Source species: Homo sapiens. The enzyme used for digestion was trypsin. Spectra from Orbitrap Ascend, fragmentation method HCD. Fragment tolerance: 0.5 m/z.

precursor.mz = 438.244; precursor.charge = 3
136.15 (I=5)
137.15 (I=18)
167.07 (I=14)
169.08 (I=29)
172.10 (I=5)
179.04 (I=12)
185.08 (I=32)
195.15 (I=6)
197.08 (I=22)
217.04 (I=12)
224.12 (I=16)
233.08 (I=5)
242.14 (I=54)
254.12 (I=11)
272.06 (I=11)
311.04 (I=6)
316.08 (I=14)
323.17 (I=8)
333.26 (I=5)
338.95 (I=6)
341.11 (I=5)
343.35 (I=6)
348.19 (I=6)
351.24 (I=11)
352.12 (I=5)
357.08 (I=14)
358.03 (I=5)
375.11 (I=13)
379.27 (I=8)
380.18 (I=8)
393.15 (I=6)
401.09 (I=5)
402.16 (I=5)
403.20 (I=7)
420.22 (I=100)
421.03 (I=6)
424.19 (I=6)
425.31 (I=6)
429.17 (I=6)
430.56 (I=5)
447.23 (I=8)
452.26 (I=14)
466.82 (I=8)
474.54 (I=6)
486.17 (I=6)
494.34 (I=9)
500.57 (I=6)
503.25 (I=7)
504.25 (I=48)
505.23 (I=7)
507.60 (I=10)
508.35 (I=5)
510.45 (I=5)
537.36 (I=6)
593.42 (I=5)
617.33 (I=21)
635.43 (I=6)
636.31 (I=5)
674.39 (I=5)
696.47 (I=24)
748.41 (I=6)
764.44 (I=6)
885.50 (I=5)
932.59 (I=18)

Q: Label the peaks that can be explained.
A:
185.08	y(1)
242.14	y(2)
179.04	y(3)^2+
504.25	y(4)
617.33	y(5)
764.44	y(6)
932.59	y(8)
466.82	y(8)^2+
696.47	b(6)
167.07	y(1)-H2O
224.12	y(2)-H2O
217.04	a(2)
357.08	y(3) or y(9)^3+
505.23	y(4) isotope

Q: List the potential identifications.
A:
1) MLK[Label:13C(6)15N(2)]PAFIFDGR[Label:13C(6)15N(4)], probability 99%